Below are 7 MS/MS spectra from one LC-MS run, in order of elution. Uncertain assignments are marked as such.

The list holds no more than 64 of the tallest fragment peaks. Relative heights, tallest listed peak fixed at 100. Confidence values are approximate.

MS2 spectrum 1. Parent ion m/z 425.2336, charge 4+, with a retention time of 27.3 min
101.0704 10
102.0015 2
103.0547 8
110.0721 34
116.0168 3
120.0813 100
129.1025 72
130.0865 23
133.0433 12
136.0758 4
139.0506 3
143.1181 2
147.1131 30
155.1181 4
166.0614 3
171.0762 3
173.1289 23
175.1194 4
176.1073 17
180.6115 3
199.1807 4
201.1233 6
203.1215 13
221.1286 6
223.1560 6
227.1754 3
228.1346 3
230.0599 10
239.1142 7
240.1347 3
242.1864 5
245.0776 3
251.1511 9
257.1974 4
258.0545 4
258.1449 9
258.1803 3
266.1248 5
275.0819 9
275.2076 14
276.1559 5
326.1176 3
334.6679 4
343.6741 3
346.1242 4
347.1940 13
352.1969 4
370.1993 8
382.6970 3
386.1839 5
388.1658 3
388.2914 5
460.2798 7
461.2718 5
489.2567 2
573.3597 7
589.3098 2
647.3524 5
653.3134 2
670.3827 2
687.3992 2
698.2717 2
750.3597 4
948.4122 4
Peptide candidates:
* FTHIHQSTEDLIKK as its M+1 isotope (confidence 85%)
Formula: C76H121N21O23
Bond coverage: 5 of 13
Fragment matches:
immonium Q 101.0704
immonium H 110.0721
immonium F 120.0813
y1-H2O+ 129.1025
y1-NH3+ 130.0865
y1+ 147.1131
a2+ 221.1286
y2-H2O+ 257.1974
y2-NH3+ 258.1803
y2+ 275.2076
int(TED) 346.1242
int(THI) 352.1969
b6++ 382.6970
b3+ 386.1839
y3+ 388.2914
int(THIH) 489.2567

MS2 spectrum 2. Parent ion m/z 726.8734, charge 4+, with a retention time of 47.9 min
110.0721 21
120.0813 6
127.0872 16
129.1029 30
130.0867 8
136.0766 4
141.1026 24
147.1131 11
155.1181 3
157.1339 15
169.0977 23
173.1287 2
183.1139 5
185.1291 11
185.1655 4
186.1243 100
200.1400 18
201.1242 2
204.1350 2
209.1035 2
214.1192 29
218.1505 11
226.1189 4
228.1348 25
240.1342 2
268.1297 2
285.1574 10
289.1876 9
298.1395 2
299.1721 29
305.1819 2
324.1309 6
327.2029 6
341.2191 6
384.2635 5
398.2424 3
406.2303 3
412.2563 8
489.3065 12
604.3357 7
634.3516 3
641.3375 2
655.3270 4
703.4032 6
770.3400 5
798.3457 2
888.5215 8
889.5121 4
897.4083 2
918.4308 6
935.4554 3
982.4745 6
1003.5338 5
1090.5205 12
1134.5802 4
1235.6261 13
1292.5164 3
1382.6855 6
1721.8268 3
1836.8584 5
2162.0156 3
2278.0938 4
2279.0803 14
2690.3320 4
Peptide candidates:
* NVALNLVSEKDSGGHFTMDGKVDSLAAK as its M+1 isotope (confidence 98%)
Formula: C124H203N35O43S
Bond coverage: 18 of 27
Fragment matches:
immonium H 110.0721
immonium F 120.0813
y1-H2O+ 129.1029
y1-NH3+ 130.0867
y1+ 147.1131
int(AL-CO) 157.1339
int(AL) 185.1291
a2+ 186.1243
y2-H2O+ 200.1400
y2-NH3+ 201.1242
b2+ 214.1192
y2+ 218.1505
int(LN) 228.1348
b3-NH3+ 268.1297
b3+ 285.1574
y3+ 289.1876
int(ALN) 299.1721
int(NLV) 327.2029
int(LNL) 341.2191
y4-H2O+ 384.2635
b4+ 398.2424
int(ALNL) 412.2563
y5+ 489.3065
y6+ 604.3357
y19+++ 655.3270
y7+ 703.4032
y9+ 888.5215
y18++ 918.4308
y19++ 982.4745
y10+ 1003.5338
y21++ 1090.5205
y11+ 1134.5802
y12+ 1235.6261
y13+ 1382.6855
y21-H2O+ 2162.0156
y22+ 2279.0803
y26+ 2690.3320

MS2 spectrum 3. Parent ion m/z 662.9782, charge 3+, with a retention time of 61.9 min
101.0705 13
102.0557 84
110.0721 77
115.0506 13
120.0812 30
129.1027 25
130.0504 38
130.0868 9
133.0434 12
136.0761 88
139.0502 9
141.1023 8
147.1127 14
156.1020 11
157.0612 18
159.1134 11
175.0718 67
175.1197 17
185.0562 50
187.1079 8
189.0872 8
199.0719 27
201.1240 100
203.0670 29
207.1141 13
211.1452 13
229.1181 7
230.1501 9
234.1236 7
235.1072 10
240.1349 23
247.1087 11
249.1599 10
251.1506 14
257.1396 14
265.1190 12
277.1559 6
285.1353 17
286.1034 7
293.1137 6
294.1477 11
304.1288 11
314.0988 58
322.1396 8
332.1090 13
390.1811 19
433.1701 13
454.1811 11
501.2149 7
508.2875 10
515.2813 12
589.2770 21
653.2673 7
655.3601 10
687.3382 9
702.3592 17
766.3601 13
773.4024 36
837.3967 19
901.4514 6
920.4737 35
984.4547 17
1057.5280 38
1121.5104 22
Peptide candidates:
* DSEYASVLHFALAQC(cam)M(ox)K as its M+1 isotope (confidence 99%)
Formula: C86H132N22O28S2
Bond coverage: 10 of 16
Fragment matches:
immonium Q 101.0705
immonium E 102.0557
immonium H 110.0721
immonium F 120.0812
y1-H2O+ 129.1027
y1-NH3+ 130.0868
immonium C(cam) 133.0434
immonium Y 136.0761
y1+ 147.1127
a2+ 175.0718
b2-H2O+ 185.0562
b2+ 203.0670
y2-CH4SO+ 230.1501
y2+ 294.1477
int(YAS-H2O) 304.1288
b3-H2O+ 314.0988
int(YAS) 322.1396
b3+ 332.1090
y3-CH4SO+ 390.1811
y3+ 454.1811
y5-CH4SO+ 589.2770
y5+ 653.2673
y6-CH4SO+ 702.3592
y6+ 766.3601
y7-CH4SO+ 773.4024
y7+ 837.3967
y8+ 984.4547
y9-CH4SO+ 1057.5280
y9+ 1121.5104

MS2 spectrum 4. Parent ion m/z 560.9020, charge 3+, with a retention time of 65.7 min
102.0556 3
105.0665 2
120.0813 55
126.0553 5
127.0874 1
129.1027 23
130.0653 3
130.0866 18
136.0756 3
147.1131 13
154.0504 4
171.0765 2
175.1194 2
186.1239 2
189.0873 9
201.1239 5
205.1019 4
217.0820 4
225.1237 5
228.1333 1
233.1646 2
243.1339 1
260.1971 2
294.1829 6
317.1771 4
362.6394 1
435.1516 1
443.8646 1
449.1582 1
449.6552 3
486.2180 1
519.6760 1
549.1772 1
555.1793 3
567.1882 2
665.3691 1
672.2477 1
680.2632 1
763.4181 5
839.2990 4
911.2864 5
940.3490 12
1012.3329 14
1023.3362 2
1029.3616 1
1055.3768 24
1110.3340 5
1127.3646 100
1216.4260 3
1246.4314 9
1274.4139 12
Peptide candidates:
* SENVWENDDFIFK plus a calcium ion in place of two protons (+37.947 Da), site not determined (confidence 90%)
Fragment matches:
immonium E 102.0556
immonium F 120.0813
y1-H2O+ 129.1027
y1-NH3+ 130.0866
y1+ 147.1131
a2+ 189.0873
b2+ 217.0820
y2+ 294.1829
int(NVWE(ca)) 567.1882
b8+ 1012.3329
b9-NH3+ 1110.3340
b9+ 1127.3646
a10+ 1246.4314
b10+ 1274.4139

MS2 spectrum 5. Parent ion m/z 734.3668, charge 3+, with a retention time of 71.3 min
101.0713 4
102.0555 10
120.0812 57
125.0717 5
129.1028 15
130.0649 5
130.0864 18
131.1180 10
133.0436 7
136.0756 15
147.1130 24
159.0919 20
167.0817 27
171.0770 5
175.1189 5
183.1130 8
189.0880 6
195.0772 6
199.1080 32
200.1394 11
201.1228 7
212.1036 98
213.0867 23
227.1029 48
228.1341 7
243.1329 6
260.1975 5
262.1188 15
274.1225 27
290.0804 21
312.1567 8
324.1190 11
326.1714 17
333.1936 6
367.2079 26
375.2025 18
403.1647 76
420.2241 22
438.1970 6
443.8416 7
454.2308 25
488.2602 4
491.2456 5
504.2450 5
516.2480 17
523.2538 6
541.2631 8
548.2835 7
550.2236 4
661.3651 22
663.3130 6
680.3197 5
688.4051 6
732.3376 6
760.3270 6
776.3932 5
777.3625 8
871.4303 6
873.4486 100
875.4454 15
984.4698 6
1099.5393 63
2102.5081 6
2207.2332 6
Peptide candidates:
* IC(cam)ELFNIPNPEPDLQSWK as its M+1 isotope (confidence 99%)
Formula: C100H150N24O30S
Bond coverage: 13 of 17
Fragment matches:
immonium Q 101.0713
immonium E 102.0555
immonium F 120.0812
y1-H2O+ 129.1028
y1-NH3+ 130.0864
immonium C(cam) 133.0436
y1+ 147.1130
immonium W 159.0919
int(PE-CO) 199.1080
int(NI-CO) 200.1394
int(PN) 212.1036
int(PD) 213.0867
int(PE) 227.1029
int(NI) 228.1341
int(EL) 243.1329
int(FN) 262.1188
b2+ 274.1225
int(C(cam)E) 290.0804
int(PDL) 326.1714
y2+ 333.1936
int(LFN) 375.2025
b3+ 403.1647
y3+ 420.2241
int(PNPE) 438.1970
int(PDLQ) 454.2308
int(ELFN) 504.2450
b4+ 516.2480
y9-H2O++ 541.2631
y4+ 548.2835
y5+ 661.3651
b5+ 663.3130
b6-NH3+ 760.3270
y6+ 776.3932
b6+ 777.3625
y7+ 873.4486
y8-H2O+ 984.4698
y9+ 1099.5393

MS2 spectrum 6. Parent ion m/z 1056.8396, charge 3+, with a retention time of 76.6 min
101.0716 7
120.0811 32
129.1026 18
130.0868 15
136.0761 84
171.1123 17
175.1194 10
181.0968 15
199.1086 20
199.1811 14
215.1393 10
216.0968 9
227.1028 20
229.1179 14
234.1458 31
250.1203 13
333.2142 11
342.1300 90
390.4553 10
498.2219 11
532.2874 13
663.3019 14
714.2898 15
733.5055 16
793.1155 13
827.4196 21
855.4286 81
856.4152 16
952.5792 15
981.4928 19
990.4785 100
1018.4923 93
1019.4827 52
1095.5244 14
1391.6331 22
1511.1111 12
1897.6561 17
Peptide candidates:
* RMYLAGYYPTSSPEDVLENTGFDLDVSK as its M+1 isotope (confidence 60%)
Fragment matches:
immonium F 120.0811
y1-H2O+ 129.1026
y1-NH3+ 130.0868
immonium Y 136.0761
y2+ 234.1458
y3+ 333.2142
int(PED) 342.1300
b7+ 855.4286
y9+ 981.4928
b8+ 1018.4923
y10+ 1095.5244

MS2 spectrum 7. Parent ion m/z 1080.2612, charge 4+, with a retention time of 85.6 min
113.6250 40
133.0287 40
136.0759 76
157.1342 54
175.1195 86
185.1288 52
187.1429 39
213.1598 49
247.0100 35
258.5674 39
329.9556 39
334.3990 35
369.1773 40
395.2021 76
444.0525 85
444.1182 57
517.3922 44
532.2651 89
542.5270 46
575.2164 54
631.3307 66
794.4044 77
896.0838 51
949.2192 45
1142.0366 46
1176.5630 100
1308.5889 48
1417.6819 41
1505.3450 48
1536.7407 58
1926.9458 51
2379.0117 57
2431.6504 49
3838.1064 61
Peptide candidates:
* IADDC(cam)LVTLEYTLKDDNQEILDSSEQMGPLDYVHGYR as its M+2 isotope (confidence 60%)
Fragment matches:
immonium Y 136.0759
a2+ 157.1342
y1+ 175.1195
b2+ 185.1288
int(LV) 213.1598
y3+ 395.2021
y4+ 532.2651
b5+ 575.2164
y5+ 631.3307
y6+ 794.4044
y10+ 1176.5630
y12-H2O+ 1417.6819

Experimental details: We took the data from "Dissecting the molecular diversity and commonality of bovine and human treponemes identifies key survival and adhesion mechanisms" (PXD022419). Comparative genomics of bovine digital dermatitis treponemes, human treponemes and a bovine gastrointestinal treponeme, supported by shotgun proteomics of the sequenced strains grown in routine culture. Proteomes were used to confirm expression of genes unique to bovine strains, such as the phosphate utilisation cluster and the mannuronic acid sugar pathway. Proteins were digested with trypsin. Spectrometer: Q Exactive.